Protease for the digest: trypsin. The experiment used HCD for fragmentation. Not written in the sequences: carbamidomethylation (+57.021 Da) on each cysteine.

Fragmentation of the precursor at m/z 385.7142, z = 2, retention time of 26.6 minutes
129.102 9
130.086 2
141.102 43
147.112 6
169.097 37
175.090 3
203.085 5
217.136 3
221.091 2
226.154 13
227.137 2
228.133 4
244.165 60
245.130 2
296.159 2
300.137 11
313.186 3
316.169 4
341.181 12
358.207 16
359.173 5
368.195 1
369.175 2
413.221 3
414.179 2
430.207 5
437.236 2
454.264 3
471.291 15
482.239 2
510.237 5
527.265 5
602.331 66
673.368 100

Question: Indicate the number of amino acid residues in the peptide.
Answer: It has 7 residues.

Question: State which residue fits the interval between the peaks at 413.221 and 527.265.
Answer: The residue mass of asparagine (N) is 114.043, which matches the gap of 114.044.

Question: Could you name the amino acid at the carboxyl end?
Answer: It is lysine (K).

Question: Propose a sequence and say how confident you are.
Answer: PAMLNPK (99%)

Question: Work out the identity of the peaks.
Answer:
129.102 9 y1-H2O
130.086 2 y1-NH3
141.102 43 a2
147.112 6 y1
169.097 37 b2
175.090 3 internal-AM-CO
203.085 5 internal-AM
217.136 3 internal-ML-CO
221.091 2 unknown
226.154 13 y2-H2O
227.137 2 y2-NH3
228.133 4 internal-LN
244.165 60 y2
245.130 2 internal-ML
296.159 2 unknown
300.137 11 b3
313.186 3 unknown
316.169 4 internal-AML
341.181 12 y3-NH3
358.207 16 y3
359.173 5 internal-MLN
368.195 1 unknown
369.175 2 unknown
413.221 3 b4
414.179 2 unknown
430.207 5 internal-AMLN
437.236 2 unknown
454.264 3 y4-NH3
471.291 15 y4
482.239 2 unknown
510.237 5 b5-NH3
527.265 5 b5
602.331 66 y5
673.368 100 y6